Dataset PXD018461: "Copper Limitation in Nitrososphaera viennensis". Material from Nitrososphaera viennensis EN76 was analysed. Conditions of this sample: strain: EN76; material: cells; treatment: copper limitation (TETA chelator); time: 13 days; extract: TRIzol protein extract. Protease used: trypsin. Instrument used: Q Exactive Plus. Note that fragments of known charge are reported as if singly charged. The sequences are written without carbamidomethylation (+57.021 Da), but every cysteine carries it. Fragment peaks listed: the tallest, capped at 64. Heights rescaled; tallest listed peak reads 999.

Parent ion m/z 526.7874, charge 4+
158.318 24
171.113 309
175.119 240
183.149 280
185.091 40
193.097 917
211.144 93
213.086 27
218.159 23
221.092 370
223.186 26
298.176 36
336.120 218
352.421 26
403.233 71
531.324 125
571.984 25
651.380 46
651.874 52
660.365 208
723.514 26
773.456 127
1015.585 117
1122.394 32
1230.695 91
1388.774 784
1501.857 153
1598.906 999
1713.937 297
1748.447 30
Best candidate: AVGYDPLSASKELIEKLDR, confident
PTMs: none
Chemical formula: C93H154N24O31
Precursor mass error: -0.3 ppm
Protein: Putative inosine-5'-monophosphate dehydrogenase (NVIE_023640, A0A060HJ75)
Protein positions: 301-319
Protein's organism: Nitrososphaera viennensis
Residues the ladder does not order: A1-V2, G3-Y4, S10-K11, E12-L13, L17-D18
Explained peaks: b2 171.113, y1 175.119, int PL-CO 183.149, int DP-CO 185.091, int GY-CO 193.097, int PL 211.144, int DP 213.086, int GY 221.092, int PLS 298.176, int GYD 336.120, y3 403.233, y4 531.324, y15+++ 571.984, y11++ 651.380, y5 660.365, y6 773.456, y8 1015.585, y10 1230.695, y12 1388.774, y13 1501.857, y14 1598.906, y15 1713.937